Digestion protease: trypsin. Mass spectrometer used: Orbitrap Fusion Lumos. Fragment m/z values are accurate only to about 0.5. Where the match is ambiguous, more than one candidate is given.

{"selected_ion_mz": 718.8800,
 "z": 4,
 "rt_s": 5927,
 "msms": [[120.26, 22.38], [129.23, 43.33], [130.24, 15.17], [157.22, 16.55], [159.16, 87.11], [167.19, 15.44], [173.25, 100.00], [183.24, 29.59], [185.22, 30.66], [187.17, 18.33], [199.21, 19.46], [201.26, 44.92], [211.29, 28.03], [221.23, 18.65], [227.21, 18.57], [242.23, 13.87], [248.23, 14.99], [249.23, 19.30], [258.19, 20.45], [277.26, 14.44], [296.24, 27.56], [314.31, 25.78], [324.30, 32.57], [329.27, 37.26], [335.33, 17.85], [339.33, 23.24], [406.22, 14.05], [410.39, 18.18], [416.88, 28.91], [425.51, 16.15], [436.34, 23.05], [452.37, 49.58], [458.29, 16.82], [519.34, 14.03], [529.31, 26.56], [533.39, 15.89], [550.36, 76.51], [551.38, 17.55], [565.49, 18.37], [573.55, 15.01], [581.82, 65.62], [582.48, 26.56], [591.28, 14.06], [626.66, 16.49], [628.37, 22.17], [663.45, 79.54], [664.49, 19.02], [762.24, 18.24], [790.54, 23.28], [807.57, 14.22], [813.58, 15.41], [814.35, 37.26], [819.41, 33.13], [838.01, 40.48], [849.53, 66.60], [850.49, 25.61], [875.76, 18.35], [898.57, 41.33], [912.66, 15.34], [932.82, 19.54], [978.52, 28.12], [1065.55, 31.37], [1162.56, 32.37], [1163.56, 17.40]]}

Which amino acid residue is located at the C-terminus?
The residue is lysine (K).

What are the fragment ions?
248.23 y(2)+ +TK, 335.33 y(3)+ +S, 436.34 y(4)+ +T, 550.36 y(5)+ +N, 663.45 y(6)+ +L, 849.53 y(7)+ +W, 425.51 y(7)++, 978.52 y(8)+ +E, 1065.55 y(9)+ +S, 1162.56 y(10)+ +P, 581.82 y(10)++, 807.57 y(14)++, 201.26 b(2)+ +SL, 329.27 b(3)+ +Q, 458.29 b(4)+ +E, 529.31 b(5)+ +A, 628.37 b(6)+ +V, 129.23 y(1)-H2O+, 183.24 b(2)-H2O+, 790.54 b(14)-H2O++, 173.25 a(2)+, 159.16 immonium W, 551.38 y(5)+ isotope, 664.49 y(6)+ isotope, 850.49 y(7)+ isotope, 1163.56 y(10)+ isotope

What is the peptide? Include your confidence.
  SLQEAVM[+15.9949]EEIIKPILPSEWLNTSTK - 99%

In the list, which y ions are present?
y2, y3, y4, y5, y6, y7, y8, y9, y10 and y14.

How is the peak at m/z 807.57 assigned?
mz=807.57; ion=y(14)++; description=the last 14 residues (KPILPSEWLNTSTK), charge 2+

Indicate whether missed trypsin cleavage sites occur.
Zero missed sites.

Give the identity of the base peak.
At m/z 173.25 the ion is a(2)+, which denotes the first 2 residues (SL), charge 1+, minus CO.